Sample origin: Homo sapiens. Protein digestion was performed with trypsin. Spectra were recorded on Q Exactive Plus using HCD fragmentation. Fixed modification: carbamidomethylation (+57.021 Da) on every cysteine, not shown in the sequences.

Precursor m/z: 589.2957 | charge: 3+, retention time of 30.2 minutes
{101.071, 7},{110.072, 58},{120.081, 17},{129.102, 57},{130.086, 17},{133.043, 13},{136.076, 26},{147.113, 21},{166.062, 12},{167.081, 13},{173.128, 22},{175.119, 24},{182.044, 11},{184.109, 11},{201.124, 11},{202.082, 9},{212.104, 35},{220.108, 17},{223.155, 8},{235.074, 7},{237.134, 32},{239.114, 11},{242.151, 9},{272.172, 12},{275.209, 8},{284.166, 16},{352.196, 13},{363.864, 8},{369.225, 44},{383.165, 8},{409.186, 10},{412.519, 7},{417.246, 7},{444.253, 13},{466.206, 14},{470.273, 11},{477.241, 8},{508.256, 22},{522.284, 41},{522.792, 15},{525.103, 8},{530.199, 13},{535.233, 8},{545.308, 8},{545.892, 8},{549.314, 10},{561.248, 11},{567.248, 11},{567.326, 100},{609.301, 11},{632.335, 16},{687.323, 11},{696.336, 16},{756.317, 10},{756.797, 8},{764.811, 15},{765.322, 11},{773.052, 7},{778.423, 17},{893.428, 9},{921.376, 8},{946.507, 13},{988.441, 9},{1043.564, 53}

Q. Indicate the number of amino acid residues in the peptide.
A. Length: 16 residues.

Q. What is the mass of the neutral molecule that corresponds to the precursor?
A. That works out to 1764.865 Da: (m/z − 1.00728) × 3.

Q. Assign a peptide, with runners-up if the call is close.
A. ISCM[Oxidation]SKPPAPNPTPPR
Confidence in the match: 99%

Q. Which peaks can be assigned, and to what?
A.
133.043  imm. C(cam)
173.128  a2
175.119  y1
201.124  b2
272.172  y2
284.166  y5++
352.196  y3-NH3
369.225  y3
470.273  y4
522.284  y10++
549.314  y5-H2O
567.326  y5
778.423  y7
946.507  y9
1043.564  y10

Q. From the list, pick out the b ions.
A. b2.

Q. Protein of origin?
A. Dual specificity mitogen-activated protein kinase kinase 3 (MAP2K3, P46734), residues 27 to 42.

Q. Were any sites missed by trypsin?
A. Zero.